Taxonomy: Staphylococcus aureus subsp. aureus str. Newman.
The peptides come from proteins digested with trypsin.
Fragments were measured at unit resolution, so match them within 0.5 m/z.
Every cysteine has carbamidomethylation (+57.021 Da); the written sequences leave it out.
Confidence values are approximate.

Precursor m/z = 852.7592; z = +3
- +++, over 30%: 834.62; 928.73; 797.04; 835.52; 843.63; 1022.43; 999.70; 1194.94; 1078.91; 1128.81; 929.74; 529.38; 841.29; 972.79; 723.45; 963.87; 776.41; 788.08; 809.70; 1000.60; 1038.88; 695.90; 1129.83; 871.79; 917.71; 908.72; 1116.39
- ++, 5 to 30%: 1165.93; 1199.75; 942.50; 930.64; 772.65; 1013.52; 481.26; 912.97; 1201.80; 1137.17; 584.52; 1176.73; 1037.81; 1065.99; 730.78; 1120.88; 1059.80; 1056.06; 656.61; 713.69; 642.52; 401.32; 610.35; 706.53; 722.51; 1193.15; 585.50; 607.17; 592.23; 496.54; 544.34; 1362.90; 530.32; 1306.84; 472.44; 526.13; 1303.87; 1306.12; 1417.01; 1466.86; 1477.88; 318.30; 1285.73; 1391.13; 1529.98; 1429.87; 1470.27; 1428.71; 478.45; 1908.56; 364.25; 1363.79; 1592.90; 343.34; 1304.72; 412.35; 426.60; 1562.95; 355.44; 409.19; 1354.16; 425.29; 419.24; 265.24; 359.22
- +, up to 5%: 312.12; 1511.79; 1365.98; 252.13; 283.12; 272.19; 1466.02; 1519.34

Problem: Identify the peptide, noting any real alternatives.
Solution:
- PATMLVQTASKFDSDIQLEYNGK	almost certain

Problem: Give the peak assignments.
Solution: 797.04 (b15²⁺ or y21³⁺), 1022.43 (y18²⁺), 1194.94 (y21²⁺), 1078.91 (y19²⁺), 1128.81 (b11), 972.79 (y17²⁺), 723.45 (y6), 788.08 (b15-H2O²⁺), 1038.88 (b19²⁺), 695.90 (b13²⁺), 1129.83 (b11 13C), 917.71 (b17²⁺), 908.72 (y16²⁺), 481.26 (y4), 730.78 (b14-H2O²⁺ or b14-NH3²⁺), 401.32 (b4), 610.35 (y5), 592.23 (y5-H2O), 1477.88 (b14), 318.30 (y3), 1429.87 (y12 13C), 1428.71 (y12), 1592.90 (b15), 426.60 (y7²⁺), 252.13 (b3-H2O)

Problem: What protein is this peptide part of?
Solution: Phosphocarrier protein HPr (ptsH, P0A0E3), residues 18 to 40; it is shared, with other genes numbering 2.